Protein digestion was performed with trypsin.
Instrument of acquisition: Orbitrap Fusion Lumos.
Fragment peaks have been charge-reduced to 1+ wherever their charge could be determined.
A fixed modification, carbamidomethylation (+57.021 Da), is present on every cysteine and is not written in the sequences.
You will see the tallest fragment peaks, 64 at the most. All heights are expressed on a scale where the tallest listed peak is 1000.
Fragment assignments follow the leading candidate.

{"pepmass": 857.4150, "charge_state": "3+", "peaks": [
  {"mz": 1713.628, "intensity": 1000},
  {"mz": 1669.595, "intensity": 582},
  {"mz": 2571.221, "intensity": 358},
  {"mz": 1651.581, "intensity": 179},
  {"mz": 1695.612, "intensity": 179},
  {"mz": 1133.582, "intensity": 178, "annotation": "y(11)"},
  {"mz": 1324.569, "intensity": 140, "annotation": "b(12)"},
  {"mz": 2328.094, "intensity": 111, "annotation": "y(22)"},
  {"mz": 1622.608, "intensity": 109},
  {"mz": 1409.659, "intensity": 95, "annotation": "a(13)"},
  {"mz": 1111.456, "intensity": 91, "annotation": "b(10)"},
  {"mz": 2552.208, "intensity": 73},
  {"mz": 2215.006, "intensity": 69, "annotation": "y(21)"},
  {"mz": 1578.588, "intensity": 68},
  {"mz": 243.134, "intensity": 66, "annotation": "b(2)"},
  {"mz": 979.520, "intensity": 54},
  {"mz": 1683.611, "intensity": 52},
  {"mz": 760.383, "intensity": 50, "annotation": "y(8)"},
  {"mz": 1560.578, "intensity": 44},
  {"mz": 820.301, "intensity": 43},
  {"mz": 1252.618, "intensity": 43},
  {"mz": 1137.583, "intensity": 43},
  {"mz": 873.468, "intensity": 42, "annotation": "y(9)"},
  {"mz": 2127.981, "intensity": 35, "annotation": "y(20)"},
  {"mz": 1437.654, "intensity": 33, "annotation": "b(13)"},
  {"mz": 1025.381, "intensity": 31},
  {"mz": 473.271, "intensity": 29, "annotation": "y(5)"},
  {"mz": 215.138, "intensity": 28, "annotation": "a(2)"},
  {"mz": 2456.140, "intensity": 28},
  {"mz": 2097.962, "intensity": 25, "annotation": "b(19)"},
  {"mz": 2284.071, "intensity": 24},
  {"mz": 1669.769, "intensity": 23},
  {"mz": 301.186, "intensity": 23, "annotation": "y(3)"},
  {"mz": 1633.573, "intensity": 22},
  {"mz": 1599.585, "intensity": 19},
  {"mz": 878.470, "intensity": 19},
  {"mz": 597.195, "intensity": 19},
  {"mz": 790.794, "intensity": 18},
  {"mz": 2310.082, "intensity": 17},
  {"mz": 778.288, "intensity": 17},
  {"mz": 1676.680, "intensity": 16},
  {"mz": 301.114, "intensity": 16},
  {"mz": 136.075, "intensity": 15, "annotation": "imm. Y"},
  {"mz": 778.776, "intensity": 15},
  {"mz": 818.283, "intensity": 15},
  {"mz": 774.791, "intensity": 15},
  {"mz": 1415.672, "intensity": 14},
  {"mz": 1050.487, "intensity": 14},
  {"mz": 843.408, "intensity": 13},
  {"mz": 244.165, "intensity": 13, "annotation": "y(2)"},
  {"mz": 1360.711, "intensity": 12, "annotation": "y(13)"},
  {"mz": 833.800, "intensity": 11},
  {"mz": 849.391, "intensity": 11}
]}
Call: IELSSAQQTDVNLPYITADATGPK with a calcium ion in place of two protons (+37.947 Da); the site is not settled - 0.90